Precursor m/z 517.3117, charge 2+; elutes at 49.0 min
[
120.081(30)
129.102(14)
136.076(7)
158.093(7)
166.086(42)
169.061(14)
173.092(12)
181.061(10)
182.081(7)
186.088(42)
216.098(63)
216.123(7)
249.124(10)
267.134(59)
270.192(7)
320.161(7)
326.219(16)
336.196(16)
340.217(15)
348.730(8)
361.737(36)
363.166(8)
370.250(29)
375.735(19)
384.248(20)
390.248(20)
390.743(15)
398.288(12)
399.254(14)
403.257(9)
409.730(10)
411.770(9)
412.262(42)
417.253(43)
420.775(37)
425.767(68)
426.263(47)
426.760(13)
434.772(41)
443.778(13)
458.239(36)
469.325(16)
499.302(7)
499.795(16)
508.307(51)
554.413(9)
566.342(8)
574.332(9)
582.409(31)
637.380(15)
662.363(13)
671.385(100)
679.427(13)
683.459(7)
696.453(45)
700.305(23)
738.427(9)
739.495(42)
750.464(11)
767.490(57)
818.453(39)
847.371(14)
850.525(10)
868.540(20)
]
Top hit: RLKALNATF
Confidence: 99%
Monoisotopic mass: 1032.6080 Da
Error: +0.8 ppm
Backbone bonds with an ion: 7 of 8
From protein: Sorting nexin-4 (SNX4, O95219)
Species: Homo sapiens
Measured neutral mass: 1032.609 Da
Order taken from the database: R1-L2
Fragment assignments:
| m/z | ion |
|---|---|
| 120.081 | imm F |
| 158.093 | int NA-CO |
| 166.086 | y1 |
| 173.092 | int AT |
| 186.088 | int NA |
| 249.124 | y2-H2O |
| 267.134 | y2 |
| 270.192 | b2 |
| 320.161 | y3-H2O |
| 340.217 | b6-NH3++ |
| 348.730 | b6++ |
| 375.735 | b7-NH3++ |
| 384.248 | b7++ |
| 398.288 | b3 |
| 425.767 | b8-H2O++ |
| 426.263 | b8-NH3++ |
| 434.772 | b8++ |
| 469.325 | b4 |
| 508.307 | precursor-H2O++ |
| 554.413 | a5 |
| 582.409 | b5 |
| 679.427 | b6-NH3 |
| 696.453 | b6 |
| 739.495 | a7 |
| 750.464 | b7-NH3 |
| 767.490 | b7 |
| 850.525 | b8-H2O |
| 868.540 | b8 |
Another precursor seems to contribute: SQFPGTQRL, charge 2, m/z 517.28; its peaks: b2 216.098, b3 363.166, y5 574.332, y6 671.385, y7 818.453

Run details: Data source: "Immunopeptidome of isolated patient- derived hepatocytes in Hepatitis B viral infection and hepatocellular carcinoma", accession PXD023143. In terms of species, the sample is from Homo sapiens. The sample: extract: HLA-I bound peptides (immunoprecipitation). Digestion enzyme: none used. MS instrument: Orbitrap Fusion Lumos | fragmentation: HCD.